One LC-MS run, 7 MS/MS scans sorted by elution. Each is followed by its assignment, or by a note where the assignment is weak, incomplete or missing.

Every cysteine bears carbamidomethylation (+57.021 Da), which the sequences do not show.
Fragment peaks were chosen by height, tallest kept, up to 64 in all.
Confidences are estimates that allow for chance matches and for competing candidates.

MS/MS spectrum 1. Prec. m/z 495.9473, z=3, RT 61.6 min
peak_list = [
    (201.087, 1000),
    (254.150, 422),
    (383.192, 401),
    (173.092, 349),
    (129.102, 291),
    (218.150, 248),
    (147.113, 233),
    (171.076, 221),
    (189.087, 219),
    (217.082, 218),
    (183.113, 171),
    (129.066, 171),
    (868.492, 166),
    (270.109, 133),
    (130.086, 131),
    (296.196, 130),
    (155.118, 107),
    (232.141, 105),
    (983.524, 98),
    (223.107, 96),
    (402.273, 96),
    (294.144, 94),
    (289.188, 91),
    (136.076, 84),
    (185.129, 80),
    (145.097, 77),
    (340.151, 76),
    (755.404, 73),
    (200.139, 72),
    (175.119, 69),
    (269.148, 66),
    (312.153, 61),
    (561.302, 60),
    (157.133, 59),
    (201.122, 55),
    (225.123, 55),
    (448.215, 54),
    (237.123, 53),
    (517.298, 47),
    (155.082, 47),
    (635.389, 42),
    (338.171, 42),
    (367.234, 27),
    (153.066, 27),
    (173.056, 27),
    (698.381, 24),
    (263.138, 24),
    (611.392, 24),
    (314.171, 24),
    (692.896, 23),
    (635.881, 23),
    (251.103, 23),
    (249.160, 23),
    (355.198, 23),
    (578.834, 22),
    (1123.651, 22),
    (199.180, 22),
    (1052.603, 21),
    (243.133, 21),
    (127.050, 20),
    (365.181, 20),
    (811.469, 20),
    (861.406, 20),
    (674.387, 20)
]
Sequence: TDIIRLDAADLAAK - 0.99
Modifications: none; Theoretical neutral mass: 1484.8199 Da; Backbone bonds with an ion: 8 of 13; Order not shown by the fragments: I4-A9
Peak identities: 129.102: y1-H2O, 218.150: y2, 147.113: y1, 189.087: a2, 217.082: b2, 130.086: y1-NH3, 402.273: y4, 289.188: y3, 145.097: y3²⁺, 200.139: y2-H2O, 312.153: b3-H2O, 201.122: y2-NH3, 517.298: y5, 635.389: y12²⁺, 692.896: y13²⁺, 578.834: y11²⁺
Apparently also in the isolation window: GAGLGKDVLLLTDGR/3 at m/z 495.62, with 129.066: b2, 175.119: y1, 232.141: y2, 448.215: y4, 561.302: y5, 674.387: y6, 698.381: b8, 811.469: b9

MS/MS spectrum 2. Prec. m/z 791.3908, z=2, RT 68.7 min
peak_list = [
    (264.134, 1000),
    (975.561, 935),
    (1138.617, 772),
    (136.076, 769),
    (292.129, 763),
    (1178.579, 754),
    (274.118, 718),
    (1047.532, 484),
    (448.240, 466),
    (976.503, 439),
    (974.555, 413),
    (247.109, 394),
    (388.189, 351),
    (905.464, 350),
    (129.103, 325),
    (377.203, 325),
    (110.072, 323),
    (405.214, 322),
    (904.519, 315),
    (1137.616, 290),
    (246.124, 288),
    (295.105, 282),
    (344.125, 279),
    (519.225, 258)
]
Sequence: DGNGTYASALAIATEK - 0.90
Modifications: none; Theoretical neutral mass: 1580.7682 Da; Backbone bonds with an ion: 5 of 15; Order not shown by the fragments: D1-G4, A7-I12, T14-K16
Peak identities: 136.076: Y immonium, 448.240: y4, 974.555: y10, 129.103: y1-H2O, 377.203: y3, 1137.616: y11, 344.125: b4
Apparently also in the isolation window: QYIMAAGADLSDISK/2 at m/z 791.89, with 292.129: b2, 405.214: b3, 905.464: y9, 1047.532: y11, 1178.579: y12

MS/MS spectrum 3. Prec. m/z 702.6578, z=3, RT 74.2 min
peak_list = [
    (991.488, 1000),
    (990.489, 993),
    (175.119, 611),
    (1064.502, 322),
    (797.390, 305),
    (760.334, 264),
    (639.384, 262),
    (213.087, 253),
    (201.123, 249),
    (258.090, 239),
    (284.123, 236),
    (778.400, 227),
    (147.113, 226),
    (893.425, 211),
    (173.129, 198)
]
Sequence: AVSEGANMPCVPDAVDAFQK - 0.90
Modifications: only the fixed ones; Theoretical neutral mass: 2104.9558 Da; Backbone bonds with an ion: 5 of 19; Order not shown by the fragments: A1-M8, P9-V11, A14-Q19
Peak identities: 991.488: y9 iso1, 990.489: y9, 760.334: b8, 284.123: int(PDA), 778.400: y7, 147.113: y1, 893.425: y8

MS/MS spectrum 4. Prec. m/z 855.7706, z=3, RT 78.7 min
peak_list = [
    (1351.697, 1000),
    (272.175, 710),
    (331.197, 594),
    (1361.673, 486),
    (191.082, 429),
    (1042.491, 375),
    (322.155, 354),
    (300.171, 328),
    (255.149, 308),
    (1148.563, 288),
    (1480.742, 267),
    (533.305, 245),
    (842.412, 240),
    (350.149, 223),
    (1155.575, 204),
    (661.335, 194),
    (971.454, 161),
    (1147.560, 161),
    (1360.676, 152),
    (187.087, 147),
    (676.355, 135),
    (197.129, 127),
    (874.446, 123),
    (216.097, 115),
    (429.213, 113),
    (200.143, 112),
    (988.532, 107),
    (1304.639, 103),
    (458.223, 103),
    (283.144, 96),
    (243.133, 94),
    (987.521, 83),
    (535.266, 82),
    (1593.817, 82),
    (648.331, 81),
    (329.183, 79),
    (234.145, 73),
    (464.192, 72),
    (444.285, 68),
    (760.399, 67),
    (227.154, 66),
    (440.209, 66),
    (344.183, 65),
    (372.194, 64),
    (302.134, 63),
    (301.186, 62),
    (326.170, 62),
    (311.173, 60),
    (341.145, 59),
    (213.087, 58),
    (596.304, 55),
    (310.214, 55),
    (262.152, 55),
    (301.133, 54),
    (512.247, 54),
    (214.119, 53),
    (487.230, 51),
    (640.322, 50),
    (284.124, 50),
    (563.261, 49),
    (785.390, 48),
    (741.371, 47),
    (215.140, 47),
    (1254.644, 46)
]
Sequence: WLETAGVNTLEPVIAEGHDGTISR - 0.99
Modifications: none; Theoretical neutral mass: 2564.2871 Da; Backbone bonds with an ion: 14 of 23; Order not shown by the fragments: W1-L2, T4-T9, G20-I22, S23-R24
Peak identities: 1351.697: y13, 272.175: a2, 1042.491: y10, 300.171: b2, 1480.742: y14, 533.305: y5, 842.412: y8, 1155.575: y11, 971.454: y9, 676.355: y13²⁺, 197.129: int(PV), 216.097: int(NT), 429.213: b3, 458.223: int(NTLE), 243.133: int(LE), 1593.817: y15, 648.331: y6, 329.183: int(NTL), 344.183: int(LET), 302.134: int(ETA), 326.170: int(EPV), 311.173: int(NTL-H2O), 310.214: int(PVI), 262.152: y2, 512.247: b4-H2O, 214.119: int(VN), 284.124: int(ETA-H2O), 785.390: y7, 215.140: int(TL), 1254.644: y12
Apparently also in the isolation window: YWGGVCLNVGCIPSK/2 at m/z 855.41, with 234.145: y2, 331.197: y3, 350.149: b2, 464.192: b4, 563.261: b5, 661.335: y6, 760.399: y7, 874.446: y8, 1147.560: y10, 1360.676: y13

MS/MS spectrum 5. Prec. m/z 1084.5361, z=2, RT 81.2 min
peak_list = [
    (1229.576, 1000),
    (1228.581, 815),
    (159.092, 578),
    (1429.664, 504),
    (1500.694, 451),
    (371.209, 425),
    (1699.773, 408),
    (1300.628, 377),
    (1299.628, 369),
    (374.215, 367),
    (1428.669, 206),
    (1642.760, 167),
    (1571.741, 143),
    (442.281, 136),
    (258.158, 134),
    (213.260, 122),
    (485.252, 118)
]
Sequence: IAWVGAAAEAPEADEVVDAAGR - 0.60
Peak identities: 1229.576: y12 iso1, 1228.581: y12, 159.092: W immonium, 371.209: b3, 1300.628: y13 iso1, 1299.628: y13, 374.215: y4, 1428.669: y14

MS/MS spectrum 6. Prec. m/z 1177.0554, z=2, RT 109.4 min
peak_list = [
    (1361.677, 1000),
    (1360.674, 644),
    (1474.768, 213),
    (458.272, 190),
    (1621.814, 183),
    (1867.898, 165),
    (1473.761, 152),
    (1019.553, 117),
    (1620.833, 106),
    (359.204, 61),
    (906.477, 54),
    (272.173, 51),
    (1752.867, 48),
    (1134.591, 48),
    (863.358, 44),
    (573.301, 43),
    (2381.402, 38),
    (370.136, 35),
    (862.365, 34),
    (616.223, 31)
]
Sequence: GGSGEVDMFLPEDIGYIDVSPR - 0.90
Modifications: none; Theoretical neutral mass: 2352.0944 Da; Backbone bonds with an ion: 10 of 21; Order not shown by the fragments: G1-M8, P11-E12, G15-I17, P21-R22
Peak identities: 1361.677: y12 iso1, 1360.674: y12, 1474.768: y13 iso1, 458.272: y4, 1473.761: y13, 1019.553: y9, 1620.833: y14, 359.204: y3, 906.477: y8, 272.173: y2, 1134.591: y10, 573.301: y5, 370.136: b5-H2O

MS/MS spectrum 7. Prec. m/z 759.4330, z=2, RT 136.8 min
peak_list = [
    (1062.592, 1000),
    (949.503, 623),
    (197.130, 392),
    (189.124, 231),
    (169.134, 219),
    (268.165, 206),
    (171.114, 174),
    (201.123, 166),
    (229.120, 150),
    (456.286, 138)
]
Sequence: DILDELHLLPVAVA - 0.90
Modifications: none; Theoretical neutral mass: 1516.8501 Da; Backbone bonds with an ion: 4 of 13; Order not shown by the fragments: D1-I2, L3-L8, P10-A12, V13-A14
Peak identities: 1062.592: b9, 949.503: b8, 197.130: int(PV), 189.124: y2, 169.134: int(PV-CO), 268.165: int(PVA), 171.114: y2-H2O, 201.123: a2, 229.120: b2, 456.286: y5

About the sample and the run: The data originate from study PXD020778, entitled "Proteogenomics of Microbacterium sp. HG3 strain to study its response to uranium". Species sampled: Microbacterium sp. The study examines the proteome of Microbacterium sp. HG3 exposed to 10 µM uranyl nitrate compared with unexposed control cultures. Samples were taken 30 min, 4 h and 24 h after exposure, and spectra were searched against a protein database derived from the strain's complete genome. The peptides result from digestion with trypsin. Note that the instrument was Q Exactive HF.